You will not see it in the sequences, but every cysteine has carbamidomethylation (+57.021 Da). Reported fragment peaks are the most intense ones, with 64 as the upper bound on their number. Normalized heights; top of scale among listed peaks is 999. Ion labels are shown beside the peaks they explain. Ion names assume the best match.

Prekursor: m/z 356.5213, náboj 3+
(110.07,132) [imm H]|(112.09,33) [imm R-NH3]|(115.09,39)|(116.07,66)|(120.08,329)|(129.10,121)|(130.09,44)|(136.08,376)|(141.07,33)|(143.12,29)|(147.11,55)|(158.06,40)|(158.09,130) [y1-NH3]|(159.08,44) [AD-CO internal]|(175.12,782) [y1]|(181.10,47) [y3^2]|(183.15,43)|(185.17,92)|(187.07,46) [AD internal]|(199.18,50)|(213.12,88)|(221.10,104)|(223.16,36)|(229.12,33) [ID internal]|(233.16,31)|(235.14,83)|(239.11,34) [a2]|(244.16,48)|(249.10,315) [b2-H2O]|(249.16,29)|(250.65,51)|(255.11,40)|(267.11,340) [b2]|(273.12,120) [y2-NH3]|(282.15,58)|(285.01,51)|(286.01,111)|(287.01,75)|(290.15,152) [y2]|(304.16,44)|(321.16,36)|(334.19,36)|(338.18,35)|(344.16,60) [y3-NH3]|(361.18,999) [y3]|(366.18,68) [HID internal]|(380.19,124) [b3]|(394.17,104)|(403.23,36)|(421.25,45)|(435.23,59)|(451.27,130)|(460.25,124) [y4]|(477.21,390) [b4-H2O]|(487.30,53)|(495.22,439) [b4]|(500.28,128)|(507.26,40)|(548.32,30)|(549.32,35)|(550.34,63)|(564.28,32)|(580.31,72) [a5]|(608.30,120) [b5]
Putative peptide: EHIDLVADR (confidence 0.99)
Modifications: none
Chemical formula: C45H74N14O16
Backbone bonds with an ion: 7 of 8
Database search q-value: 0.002
Residues the ladder does not order: E1-H2

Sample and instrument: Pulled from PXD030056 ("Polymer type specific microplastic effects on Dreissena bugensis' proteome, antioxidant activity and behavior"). Taxon: Dreissena rostriformis bugensis. Cleavage enzyme: trypsin. Acquisition was done on Q Exactive HF-X.